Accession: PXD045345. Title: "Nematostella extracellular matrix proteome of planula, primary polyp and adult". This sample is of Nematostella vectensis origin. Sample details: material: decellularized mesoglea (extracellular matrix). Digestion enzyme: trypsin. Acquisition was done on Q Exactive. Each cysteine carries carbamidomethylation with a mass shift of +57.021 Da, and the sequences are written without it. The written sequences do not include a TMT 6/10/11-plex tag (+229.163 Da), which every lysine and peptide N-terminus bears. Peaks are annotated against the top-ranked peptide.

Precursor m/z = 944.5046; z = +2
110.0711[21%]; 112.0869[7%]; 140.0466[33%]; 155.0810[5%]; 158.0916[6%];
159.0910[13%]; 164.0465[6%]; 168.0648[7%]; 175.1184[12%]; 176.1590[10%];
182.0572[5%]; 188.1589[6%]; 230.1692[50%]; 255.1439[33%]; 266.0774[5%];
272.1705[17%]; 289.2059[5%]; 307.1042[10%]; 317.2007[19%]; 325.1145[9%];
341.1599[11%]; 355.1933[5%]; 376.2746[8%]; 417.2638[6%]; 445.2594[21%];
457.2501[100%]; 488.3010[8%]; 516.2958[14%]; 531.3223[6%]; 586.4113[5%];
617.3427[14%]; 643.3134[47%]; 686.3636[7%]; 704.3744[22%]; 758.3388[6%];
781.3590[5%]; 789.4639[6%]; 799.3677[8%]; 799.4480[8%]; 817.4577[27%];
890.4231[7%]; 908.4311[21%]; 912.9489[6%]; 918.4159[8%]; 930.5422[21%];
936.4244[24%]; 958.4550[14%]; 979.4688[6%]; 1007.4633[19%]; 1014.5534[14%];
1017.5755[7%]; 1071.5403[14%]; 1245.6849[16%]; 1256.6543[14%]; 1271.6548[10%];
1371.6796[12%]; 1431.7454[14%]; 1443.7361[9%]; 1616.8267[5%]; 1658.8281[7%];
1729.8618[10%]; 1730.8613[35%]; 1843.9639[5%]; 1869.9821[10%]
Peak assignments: y1 +R at 175.12 | y2 +P at 272.17 | y4 +GQ at 457.25 | y6 +AD at 643.31 | y7 +D at 758.34 | y9 +SL at 958.46 | y10 +I at 1071.54 | y12 +SI at 1271.65 | y14 +AT at 1443.74 | b1 +S at 317.20 | b2 +Q at 445.26 | b3 +A at 516.30 | b4 +T at 617.34 | b5 +S at 704.37 | b6 +I at 817.46 | b7 +I at 930.54 | b8 +S at 1017.58 | b10 +LD at 1245.68 | b12 +AD at 1431.75 | b14 +GQ at 1616.83 | y1-NH3 at 158.09 | y2-NH3 at 255.14 | b5-H2O at 686.36 | b6-H2O at 799.45 | a1 at 289.21 | a2 at 417.26 | a3 at 488.30 | a6 at 789.46 | imm. R-NH3 at 112.09 | intact tag at 230.17
Putative peptide: SQATSIISLDADGQPR
Certainty: 99%
Also possible: none in contention
Mods: only the fixed ones; Molecular formula: C76[13C]4H135N22[15N]O29; Monoisotopic mass: 1886.9901 Da; Precursor mass error: +2.4 ppm; Matched intensity: 59%; Bond coverage: 13 of 15; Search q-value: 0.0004; From protein: Uncharacterized protein (NEMVEDRAFT_v1g218450, A7SW82); Protein positions: 310-325; Precursor neutral mass: 1886.995 Da; Residues the ladder does not order: A11-D12, G13-Q14